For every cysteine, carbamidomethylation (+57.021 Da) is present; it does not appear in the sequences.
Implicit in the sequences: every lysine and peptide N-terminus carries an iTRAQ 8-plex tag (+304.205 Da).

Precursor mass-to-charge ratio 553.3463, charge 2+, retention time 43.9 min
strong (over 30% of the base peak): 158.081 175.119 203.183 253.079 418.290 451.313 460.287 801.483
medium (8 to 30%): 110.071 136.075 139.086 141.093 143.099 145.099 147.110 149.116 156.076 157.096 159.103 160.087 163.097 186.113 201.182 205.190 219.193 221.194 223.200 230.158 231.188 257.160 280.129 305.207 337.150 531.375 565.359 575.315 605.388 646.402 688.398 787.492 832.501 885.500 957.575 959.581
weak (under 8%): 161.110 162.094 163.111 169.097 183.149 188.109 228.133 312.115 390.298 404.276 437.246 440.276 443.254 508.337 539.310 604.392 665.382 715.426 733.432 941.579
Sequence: ILDSVVR, 80%; LLDSVVR, 15%
Leucine and isoleucine cannot be told apart here.
Ions assigned (top candidate): y1 = 175.119, y4 = 460.287, y5 = 575.315, y6 = 688.398, b1 = 418.290, b2 = 531.375, b3 = 646.402, b4 = 733.432, b5 = 832.501, y2-17 = 257.160, y4-17 = 443.254, b4-18 = 715.426, a1 = 390.298

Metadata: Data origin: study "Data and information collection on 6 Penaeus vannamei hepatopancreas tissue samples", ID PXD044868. Sample: Penaeus vannamei. Conditions of this sample: material: hepatopancreas; treatment: white spot syndrome virus infection; time: 12 h post infection. The protease used was trypsin. Mass spectrometer used: Q Exactive HF.